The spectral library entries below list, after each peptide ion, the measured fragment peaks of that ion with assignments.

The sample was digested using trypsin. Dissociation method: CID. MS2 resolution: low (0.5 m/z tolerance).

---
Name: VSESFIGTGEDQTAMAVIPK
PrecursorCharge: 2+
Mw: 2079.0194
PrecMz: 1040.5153
MZ: [357.25, 527.50, 546.33, 645.19, 729.80, 783.03, 785.11, 799.64, 802.50, 812.99, 830.67, 849.25, 860.52, 876.50, 881.89, 939.03, 943.54, 947.33, 958.64, 965.49, 967.61, 980.88, 990.81, 996.08, 1009.80, 1017.81, 1019.07, 1022.74, 1023.84, 1024.73, 1042.56, 1143.99, 1156.81, 1165.26, 1202.80, 1222.09, 1248.68, 1259.66, 1317.59, 1360.84, 1361.86, 1383.24, 1391.85, 1401.92, 1417.88, 1418.72, 1530.82, 1531.80, 1536.02, 1553.82, 1554.73, 1626.09, 1631.59, 1650.75, 1705.84, 1706.75, 1707.86, 1724.24, 1724.99, 1801.91, 1818.82, 1820.01, 1837.00, 1837.97]
height: [163, 116, 92, 104, 164, 127, 398, 106, 94, 100, 97, 131, 99, 145, 135, 182, 375, 151, 96, 90, 127, 139, 124, 142, 112, 142, 95, 536, 228, 116, 111, 118, 101, 102, 139, 92, 91, 1000, 158, 267, 103, 91, 110, 148, 789, 562, 226, 182, 215, 136, 90, 104, 206, 203, 177, 102, 152, 310, 91, 96, 314, 100, 448, 592]
label: ["y3", "y5", null, null, "y7", null, null, null, null, null, "y8", null, "b9-H2O", null, null, null, null, null, "y9", null, null, null, null, null, null, null, null, null, null, null, null, null, null, null, "y11", null, null, "y12", null, "y13", "y13 isotope", null, null, null, "y14", "y14 isotope", "y15", "y15 isotope", null, "b15", "b15 isotope", null, null, null, "b17-H2O", "b17-H2O isotope", null, null, null, null, null, null, "b18", "b18 isotope"]
Confidence: confident, 99%

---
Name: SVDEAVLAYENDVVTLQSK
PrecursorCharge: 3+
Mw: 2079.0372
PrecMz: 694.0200
MZ: [408.32, 475.13, 546.90, 562.00, 566.63, 571.33, 576.42, 579.67, 583.30, 586.71, 587.54, 601.43, 604.62, 613.96, 616.80, 622.49, 630.52, 638.44, 642.44, 644.43, 648.37, 649.66, 650.36, 652.64, 660.57, 661.62, 672.27, 675.23, 676.20, 676.85, 677.46, 679.13, 680.14, 681.96, 682.94, 684.58, 685.35, 714.64, 733.63, 740.52, 742.12, 752.85, 753.51, 762.11, 774.48, 785.51, 790.01, 803.44, 823.44, 850.66, 865.98, 887.79, 890.91, 897.58, 898.37, 904.55, 905.55, 926.28, 927.15, 938.90, 947.47, 1078.00, 1173.39, 1239.62]
height: [134, 240, 159, 117, 123, 140, 445, 140, 226, 135, 269, 284, 196, 134, 145, 191, 124, 178, 124, 169, 490, 307, 346, 181, 133, 117, 171, 1000, 883, 224, 224, 118, 177, 628, 187, 288, 162, 169, 175, 405, 119, 139, 139, 152, 199, 346, 151, 196, 118, 133, 120, 144, 212, 135, 120, 113, 161, 203, 215, 135, 130, 159, 129, 125]
label: [null, "b9 2+ or y4", null, null, null, null, "y5", null, "b6-H2O", null, null, "b6", null, null, null, null, null, null, null, null, "y11 2+", null, null, null, null, null, null, "y6", null, null, null, null, null, null, null, null, null, null, null, "y13 2+", null, "b14 2+", null, null, "y7", "b8", "y14 2+", "b15 2+", null, null, null, null, null, null, null, null, null, null, null, null, "y17 2+", null, null, null]
Confidence: confident, 99%

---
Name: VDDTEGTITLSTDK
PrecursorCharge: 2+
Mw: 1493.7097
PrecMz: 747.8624
MZ: [330.10, 363.25, 376.15, 413.26, 431.22, 443.22, 450.19, 461.12, 489.23, 518.14, 542.22, 560.12, 561.37, 563.34, 599.34, 632.20, 641.03, 645.79, 647.12, 659.76, 664.48, 665.49, 682.37, 684.47, 685.41, 689.58, 698.42, 700.41, 703.70, 704.59, 712.48, 713.38, 716.96, 718.46, 721.58, 725.20, 726.14, 729.32, 730.14, 730.87, 731.55, 738.22, 739.12, 777.54, 778.51, 795.47, 813.34, 820.61, 831.51, 878.50, 911.57, 917.53, 932.57, 935.57, 936.58, 1009.52, 1027.65, 1045.44, 1046.74, 1064.55, 1065.49, 1165.62, 1280.64, 1281.79]
height: [92, 67, 58, 70, 107, 79, 338, 85, 87, 55, 171, 191, 63, 234, 86, 279, 69, 66, 65, 58, 469, 96, 115, 284, 67, 98, 112, 96, 90, 95, 85, 89, 78, 156, 122, 73, 92, 220, 672, 79, 90, 153, 152, 240, 58, 66, 240, 69, 166, 212, 94, 143, 83, 1000, 379, 142, 156, 72, 111, 403, 128, 169, 100, 74]
label: ["b3", "y3", null, "b4-H2O", "b4", null, "y4", null, null, null, "b5-H2O", "b5", null, "y5", "b6-H2O", null, "y12 2+", null, null, null, "y6", "y6 isotope", null, null, null, null, "y13 2+", "b7-H2O", null, null, null, null, null, "b7", null, null, null, null, null, null, null, null, null, "y7", "y7 isotope", null, "b8-H2O", null, "b8", "y8", null, "y9-H2O", "b9", "y9", "y9 isotope", null, "b10-H2O", "b10", null, "y10", "y10 isotope", "y11", "y12", "y12 isotope"]
Confidence: confident, 99%